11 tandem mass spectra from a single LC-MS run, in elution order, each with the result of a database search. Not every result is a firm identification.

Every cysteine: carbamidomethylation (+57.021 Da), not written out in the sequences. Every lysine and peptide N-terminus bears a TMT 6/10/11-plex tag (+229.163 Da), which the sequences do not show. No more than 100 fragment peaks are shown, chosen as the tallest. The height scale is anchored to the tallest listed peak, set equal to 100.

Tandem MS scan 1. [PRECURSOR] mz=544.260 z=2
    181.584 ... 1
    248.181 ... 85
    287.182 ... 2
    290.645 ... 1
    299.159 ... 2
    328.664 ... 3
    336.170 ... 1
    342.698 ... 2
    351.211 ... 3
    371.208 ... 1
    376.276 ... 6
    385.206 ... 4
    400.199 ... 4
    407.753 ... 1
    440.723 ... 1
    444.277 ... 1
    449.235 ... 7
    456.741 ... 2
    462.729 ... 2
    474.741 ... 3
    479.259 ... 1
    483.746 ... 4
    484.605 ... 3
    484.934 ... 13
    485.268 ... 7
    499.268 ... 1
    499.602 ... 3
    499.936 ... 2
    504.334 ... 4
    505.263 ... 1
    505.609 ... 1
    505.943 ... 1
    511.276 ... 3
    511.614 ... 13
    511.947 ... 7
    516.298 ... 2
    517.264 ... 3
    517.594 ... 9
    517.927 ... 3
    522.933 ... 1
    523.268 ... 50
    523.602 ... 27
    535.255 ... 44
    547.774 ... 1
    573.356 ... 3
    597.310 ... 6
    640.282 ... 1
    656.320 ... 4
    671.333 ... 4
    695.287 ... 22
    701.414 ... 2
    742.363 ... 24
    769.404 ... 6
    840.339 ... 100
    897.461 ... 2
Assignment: not identified

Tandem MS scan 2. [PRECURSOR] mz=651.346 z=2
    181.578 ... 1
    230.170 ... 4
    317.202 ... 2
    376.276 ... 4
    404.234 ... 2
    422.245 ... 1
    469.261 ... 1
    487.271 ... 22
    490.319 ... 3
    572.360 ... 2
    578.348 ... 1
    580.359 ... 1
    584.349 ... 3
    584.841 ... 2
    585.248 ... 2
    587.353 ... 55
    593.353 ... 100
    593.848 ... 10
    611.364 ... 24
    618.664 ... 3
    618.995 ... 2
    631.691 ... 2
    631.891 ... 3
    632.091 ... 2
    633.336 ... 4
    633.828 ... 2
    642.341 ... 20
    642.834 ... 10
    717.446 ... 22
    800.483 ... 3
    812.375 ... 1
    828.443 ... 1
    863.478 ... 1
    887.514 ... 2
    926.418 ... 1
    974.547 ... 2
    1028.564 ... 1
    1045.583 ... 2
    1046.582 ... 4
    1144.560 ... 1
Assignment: SST(ph)INNK - 80%
Peak labels:
- 717.45: y4
- 487.27: b3-H3PO4
- 642.34: p-H2O++
- 642.83: p-NH3++
- 230.17: intact tag
- 376.28: y1
- 800.48: y5-H3PO4
- 490.32: y2
- 404.23: b2
- 887.51: y6-H3PO4
- 585.25: b3
- 317.20: b1
- 812.38: b5
- 926.42: b6
- 828.44: b6-H3PO4

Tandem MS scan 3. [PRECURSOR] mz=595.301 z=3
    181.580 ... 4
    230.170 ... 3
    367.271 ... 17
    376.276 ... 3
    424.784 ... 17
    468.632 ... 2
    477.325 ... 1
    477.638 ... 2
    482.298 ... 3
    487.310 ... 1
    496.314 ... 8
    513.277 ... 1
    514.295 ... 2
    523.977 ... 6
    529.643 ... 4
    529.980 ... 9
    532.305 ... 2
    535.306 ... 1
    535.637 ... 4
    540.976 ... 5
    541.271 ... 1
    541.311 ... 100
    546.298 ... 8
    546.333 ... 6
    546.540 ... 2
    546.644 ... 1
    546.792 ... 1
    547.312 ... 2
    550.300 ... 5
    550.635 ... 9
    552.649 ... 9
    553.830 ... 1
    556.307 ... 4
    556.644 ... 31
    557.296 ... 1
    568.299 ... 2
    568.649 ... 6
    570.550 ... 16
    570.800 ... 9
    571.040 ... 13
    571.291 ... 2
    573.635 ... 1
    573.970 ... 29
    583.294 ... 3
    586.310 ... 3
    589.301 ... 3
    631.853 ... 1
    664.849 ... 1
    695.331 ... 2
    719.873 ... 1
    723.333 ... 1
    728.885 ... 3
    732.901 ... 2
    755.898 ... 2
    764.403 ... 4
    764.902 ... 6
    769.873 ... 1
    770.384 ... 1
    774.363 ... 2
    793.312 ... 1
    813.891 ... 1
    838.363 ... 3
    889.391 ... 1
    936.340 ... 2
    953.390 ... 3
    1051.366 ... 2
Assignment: NM(ox)YS(ph)DDKK - 40%
Peak labels:
- 573.97: p-CH4SO+++
- 367.27: y2++
- 424.78: y3++
- 482.30: y4++
- 589.30: p-H2O+++
- 230.17: intact tag
- 838.36: b5-H3PO4
- 376.28: y1
- 953.39: b6-H3PO4
- 1051.37: b6
- 936.34: b5
- 723.33: b4-H3PO4

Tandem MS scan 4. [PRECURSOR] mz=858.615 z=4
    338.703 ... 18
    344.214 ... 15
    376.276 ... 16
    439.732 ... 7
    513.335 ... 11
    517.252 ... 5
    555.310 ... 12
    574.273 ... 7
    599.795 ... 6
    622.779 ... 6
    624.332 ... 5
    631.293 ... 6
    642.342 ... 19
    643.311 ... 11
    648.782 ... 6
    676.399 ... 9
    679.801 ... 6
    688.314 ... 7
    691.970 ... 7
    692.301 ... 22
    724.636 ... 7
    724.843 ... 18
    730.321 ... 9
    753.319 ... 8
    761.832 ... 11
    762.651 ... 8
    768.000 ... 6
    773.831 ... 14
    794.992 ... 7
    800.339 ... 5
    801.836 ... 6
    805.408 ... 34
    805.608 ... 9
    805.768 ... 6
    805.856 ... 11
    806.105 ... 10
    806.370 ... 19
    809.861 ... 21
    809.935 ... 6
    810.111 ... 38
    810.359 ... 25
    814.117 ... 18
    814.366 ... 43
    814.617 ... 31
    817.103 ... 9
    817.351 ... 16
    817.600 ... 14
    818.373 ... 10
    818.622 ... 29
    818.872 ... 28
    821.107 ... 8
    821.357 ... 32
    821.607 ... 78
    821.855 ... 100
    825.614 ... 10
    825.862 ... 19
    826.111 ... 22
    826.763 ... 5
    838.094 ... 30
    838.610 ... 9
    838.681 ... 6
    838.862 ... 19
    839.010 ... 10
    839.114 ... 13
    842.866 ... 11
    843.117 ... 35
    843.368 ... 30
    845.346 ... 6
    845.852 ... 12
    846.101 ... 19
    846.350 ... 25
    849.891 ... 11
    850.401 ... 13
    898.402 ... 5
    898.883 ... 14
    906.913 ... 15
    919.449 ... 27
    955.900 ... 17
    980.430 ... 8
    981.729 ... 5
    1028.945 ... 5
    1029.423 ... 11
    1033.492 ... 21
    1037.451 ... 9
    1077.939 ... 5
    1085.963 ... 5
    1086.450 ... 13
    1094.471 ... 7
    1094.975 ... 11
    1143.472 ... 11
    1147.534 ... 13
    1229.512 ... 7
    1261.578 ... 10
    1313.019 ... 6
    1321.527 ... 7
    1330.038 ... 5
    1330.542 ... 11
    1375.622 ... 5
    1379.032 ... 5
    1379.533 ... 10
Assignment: none found

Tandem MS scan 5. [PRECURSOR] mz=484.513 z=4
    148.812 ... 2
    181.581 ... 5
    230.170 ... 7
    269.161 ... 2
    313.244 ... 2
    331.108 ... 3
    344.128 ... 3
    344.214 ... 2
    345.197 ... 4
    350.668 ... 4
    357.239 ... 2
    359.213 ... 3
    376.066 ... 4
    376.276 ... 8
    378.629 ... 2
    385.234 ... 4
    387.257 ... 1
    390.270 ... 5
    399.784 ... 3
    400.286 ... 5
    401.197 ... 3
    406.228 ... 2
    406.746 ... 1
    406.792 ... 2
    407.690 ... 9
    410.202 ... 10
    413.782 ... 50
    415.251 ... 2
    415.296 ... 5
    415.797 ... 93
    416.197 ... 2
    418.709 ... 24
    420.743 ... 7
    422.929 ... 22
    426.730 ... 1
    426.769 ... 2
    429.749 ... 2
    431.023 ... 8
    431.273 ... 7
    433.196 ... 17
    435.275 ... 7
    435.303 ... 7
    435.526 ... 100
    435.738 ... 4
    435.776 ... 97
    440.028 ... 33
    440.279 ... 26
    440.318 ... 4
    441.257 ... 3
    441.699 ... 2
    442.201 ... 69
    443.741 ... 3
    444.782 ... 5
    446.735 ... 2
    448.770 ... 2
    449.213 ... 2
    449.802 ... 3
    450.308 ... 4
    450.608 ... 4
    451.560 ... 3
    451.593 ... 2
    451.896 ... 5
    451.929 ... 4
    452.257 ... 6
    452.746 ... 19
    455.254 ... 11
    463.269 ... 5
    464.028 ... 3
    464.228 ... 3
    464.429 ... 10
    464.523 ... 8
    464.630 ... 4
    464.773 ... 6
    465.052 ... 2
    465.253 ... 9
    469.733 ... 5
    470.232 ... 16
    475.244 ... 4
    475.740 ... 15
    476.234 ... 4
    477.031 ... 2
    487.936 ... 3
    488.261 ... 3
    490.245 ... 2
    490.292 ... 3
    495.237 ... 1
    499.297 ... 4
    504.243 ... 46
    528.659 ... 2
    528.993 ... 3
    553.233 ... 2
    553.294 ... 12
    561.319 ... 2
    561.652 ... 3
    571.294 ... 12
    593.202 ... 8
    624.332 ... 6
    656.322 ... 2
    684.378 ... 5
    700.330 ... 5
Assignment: EET(ph)LRS(ph)PKK - 85%
Peak labels:
- 415.80: y3++
- 504.24: b6-H3PO4++
- 422.93: y6+++
- 571.29: b3-H3PO4
- 376.28: y1
- 420.74: b5-H3PO4++
- 230.17: intact tag
- 469.73: b5++
- 684.38: b4-H3PO4
- 385.23: y5+++
- 450.31: y4-H3PO4++
- 499.30: y4++
- 359.21: b1
- 490.29: y4-H2O++
- 488.26: b2
- 553.23: b6++

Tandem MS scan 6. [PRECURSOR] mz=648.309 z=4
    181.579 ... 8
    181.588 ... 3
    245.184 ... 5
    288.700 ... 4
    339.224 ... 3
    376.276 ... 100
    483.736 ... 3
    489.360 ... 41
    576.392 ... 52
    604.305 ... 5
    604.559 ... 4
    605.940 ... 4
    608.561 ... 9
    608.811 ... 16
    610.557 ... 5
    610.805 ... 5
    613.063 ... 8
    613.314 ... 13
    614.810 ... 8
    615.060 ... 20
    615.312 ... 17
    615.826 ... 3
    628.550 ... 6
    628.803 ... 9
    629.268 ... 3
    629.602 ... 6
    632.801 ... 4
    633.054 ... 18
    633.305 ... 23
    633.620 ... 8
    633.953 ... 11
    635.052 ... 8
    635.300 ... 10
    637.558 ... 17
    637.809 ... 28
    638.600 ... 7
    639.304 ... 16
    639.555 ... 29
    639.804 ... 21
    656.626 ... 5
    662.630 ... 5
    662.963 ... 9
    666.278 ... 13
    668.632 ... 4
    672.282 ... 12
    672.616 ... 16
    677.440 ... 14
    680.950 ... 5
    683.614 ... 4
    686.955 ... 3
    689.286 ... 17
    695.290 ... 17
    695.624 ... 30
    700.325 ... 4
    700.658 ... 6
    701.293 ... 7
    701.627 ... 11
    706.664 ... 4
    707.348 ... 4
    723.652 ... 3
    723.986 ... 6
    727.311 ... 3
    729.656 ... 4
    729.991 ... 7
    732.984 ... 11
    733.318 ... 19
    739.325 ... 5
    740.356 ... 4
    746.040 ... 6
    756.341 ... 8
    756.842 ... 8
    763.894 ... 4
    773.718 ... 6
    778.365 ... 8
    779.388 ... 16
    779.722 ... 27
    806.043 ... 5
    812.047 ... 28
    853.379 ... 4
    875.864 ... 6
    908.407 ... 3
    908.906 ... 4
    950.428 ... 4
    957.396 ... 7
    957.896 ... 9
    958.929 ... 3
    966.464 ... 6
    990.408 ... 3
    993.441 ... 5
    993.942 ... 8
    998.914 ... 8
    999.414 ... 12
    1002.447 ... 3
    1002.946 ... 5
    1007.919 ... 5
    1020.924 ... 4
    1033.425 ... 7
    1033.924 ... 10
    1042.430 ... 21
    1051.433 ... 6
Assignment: DDLFNT(ph)EDS(ph)NIFITSLK - 50%
Peak labels:
- 376.28: y1
- 576.39: y3
- 489.36: y2
- 779.39: y11-H2O++
- 677.44: y4
- 245.18: y2++
- 288.70: y3++
- 339.22: y4++

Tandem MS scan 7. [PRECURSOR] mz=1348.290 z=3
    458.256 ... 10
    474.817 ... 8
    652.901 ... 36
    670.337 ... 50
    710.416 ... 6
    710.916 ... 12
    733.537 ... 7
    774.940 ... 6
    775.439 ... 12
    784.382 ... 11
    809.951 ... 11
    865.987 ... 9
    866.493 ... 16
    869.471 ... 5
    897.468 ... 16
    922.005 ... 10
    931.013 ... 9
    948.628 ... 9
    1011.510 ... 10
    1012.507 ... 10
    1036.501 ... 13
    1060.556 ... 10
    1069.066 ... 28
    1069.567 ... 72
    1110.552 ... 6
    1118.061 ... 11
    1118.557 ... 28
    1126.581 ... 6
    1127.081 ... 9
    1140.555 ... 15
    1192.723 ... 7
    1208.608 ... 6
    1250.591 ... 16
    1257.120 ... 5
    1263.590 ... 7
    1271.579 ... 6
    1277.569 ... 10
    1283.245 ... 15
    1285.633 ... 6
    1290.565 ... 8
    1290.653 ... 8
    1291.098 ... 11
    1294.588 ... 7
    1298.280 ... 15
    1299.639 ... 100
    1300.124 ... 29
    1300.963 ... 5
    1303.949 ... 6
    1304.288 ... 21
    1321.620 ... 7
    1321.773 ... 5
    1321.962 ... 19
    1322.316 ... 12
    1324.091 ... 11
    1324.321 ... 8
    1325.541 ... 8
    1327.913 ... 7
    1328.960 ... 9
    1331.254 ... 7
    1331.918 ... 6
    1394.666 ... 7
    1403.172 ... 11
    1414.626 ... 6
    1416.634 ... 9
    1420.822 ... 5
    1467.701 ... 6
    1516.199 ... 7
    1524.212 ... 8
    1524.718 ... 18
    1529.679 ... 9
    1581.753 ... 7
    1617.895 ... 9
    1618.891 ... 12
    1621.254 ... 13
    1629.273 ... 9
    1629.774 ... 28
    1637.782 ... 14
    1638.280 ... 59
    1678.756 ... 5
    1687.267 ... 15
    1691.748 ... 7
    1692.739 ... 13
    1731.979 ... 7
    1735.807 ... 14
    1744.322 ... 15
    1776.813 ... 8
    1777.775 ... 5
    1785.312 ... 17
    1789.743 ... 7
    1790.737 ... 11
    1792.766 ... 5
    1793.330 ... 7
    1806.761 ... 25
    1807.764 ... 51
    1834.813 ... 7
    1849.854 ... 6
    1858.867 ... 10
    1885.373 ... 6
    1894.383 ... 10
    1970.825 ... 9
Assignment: no peptide assigned

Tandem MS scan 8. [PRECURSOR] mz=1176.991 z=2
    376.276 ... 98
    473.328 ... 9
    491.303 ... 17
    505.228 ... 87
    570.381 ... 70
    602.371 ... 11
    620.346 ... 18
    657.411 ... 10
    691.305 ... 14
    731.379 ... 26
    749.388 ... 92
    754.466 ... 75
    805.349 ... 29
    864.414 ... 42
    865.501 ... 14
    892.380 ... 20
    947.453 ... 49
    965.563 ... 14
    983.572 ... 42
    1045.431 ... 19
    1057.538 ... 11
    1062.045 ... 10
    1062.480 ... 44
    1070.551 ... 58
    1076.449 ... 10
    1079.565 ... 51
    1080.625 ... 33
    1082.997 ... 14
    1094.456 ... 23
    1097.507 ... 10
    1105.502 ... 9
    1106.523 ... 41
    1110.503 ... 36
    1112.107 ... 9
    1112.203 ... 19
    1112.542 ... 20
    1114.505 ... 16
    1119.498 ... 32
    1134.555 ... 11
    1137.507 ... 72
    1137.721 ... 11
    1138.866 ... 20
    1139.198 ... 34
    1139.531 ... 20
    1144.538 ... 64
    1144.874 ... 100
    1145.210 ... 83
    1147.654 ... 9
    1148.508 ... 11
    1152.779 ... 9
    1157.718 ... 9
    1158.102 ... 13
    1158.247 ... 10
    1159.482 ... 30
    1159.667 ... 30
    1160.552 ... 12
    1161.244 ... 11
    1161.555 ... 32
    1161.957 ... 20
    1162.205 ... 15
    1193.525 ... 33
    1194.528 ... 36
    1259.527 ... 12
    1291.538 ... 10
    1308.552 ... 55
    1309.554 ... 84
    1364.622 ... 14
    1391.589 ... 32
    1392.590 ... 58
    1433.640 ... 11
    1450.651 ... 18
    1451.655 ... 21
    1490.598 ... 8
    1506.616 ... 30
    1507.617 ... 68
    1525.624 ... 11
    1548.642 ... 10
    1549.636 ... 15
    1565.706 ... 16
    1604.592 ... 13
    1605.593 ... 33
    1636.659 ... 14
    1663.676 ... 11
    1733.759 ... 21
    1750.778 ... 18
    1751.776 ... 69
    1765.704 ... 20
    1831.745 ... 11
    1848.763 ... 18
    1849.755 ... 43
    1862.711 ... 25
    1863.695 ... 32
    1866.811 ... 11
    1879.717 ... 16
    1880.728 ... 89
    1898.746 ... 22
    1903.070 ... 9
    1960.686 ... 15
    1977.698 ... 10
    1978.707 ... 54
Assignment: unassigned

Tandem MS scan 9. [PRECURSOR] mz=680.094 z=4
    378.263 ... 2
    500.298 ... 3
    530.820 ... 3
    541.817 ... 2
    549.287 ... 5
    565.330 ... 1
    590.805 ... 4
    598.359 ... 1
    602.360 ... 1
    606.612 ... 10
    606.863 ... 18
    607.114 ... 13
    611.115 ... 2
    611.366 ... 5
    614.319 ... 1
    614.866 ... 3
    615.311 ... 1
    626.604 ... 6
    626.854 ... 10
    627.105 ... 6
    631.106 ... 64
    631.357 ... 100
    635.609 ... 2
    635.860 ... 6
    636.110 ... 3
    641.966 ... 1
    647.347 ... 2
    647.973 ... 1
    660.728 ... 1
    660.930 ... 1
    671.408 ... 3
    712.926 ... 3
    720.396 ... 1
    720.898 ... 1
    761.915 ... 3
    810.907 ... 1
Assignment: GIS(ph)VGGLGM(ox)T(ph)HDVVLNCLLK - 50%; GFDDGLEACRDKCIFEGIR at M+1 - 10%
More than one peptide fits the precursor and some of the fragments.
Peak labels for the leading candidate:
- 810.91: y11++

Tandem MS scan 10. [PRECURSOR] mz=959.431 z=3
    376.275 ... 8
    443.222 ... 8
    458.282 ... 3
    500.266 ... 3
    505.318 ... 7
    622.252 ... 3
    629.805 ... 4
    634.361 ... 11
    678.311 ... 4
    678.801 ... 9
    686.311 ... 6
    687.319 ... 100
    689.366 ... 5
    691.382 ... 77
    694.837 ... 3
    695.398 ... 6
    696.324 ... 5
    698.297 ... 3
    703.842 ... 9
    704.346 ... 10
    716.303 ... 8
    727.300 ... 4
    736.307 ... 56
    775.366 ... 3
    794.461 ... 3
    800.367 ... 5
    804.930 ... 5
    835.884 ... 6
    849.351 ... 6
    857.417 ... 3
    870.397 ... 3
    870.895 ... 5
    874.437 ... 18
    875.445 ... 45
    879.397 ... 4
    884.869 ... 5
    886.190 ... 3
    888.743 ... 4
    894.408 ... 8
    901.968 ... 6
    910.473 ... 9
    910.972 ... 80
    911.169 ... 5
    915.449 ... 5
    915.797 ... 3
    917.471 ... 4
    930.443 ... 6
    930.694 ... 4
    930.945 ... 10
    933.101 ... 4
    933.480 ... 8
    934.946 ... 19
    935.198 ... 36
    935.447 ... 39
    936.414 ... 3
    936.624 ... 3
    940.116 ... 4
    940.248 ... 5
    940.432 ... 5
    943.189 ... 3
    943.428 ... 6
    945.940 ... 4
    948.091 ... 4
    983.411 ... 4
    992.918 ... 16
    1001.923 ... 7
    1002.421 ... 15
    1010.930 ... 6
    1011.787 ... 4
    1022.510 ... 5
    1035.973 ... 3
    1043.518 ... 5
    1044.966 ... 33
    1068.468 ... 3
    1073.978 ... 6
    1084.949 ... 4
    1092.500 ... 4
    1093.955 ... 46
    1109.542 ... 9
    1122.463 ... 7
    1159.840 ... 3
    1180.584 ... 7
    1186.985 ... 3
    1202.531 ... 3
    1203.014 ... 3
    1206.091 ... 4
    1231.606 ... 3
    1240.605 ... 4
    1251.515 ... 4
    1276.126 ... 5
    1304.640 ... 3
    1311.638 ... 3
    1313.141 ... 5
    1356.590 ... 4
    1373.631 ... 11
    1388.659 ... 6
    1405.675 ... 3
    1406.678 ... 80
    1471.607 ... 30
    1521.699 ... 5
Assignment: not identified

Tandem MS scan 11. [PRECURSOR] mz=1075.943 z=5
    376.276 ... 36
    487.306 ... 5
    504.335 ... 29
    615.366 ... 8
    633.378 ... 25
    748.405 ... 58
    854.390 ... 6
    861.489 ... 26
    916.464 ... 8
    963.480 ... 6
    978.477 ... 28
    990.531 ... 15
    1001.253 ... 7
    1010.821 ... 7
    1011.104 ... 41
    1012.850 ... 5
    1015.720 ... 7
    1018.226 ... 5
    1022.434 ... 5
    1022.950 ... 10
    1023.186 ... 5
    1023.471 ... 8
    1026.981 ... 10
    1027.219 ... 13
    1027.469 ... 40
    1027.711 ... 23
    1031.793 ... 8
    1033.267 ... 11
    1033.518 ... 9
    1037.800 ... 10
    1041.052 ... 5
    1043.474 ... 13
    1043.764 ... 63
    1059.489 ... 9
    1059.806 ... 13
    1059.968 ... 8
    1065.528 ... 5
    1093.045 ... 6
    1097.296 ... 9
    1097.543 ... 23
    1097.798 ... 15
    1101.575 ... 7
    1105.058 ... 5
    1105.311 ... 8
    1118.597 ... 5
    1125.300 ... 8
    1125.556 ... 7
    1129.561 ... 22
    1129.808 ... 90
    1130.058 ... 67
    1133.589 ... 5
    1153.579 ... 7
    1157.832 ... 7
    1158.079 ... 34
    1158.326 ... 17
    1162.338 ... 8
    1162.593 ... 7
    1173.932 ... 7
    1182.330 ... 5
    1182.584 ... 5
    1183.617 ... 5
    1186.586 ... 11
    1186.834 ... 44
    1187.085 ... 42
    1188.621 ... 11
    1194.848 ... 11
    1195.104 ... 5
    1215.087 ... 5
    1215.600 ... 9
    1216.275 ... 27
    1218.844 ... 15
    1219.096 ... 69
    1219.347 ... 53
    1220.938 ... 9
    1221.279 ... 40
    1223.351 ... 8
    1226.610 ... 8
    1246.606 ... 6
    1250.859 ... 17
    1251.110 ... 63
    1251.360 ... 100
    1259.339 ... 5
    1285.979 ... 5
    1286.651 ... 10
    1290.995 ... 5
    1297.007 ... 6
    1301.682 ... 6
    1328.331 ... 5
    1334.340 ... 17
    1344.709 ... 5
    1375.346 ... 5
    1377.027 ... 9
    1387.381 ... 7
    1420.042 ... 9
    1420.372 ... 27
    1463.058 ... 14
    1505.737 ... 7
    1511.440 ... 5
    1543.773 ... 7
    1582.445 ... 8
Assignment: none found

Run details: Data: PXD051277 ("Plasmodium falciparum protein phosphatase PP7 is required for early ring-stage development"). organism=Plasmodium falciparum 3D7. Recorded for this sample: strain: 3D7 DiCre PP7-HA:loxP; material: schizonts (saponin-lysed parasite pellet); medium: RPMI 1640 with Albumax II in human erythrocytes; extract: SMOAC phosphopeptide enrichment, basic reversed-phase fractionation; tmt channels: vehicle (DMSO) vs rapamycin-induced PP7 disruption, 5 each; fraction: fraction 4. Protease used: trypsin. Fragmentation by CID; spectra measured on Orbitrap Eclipse.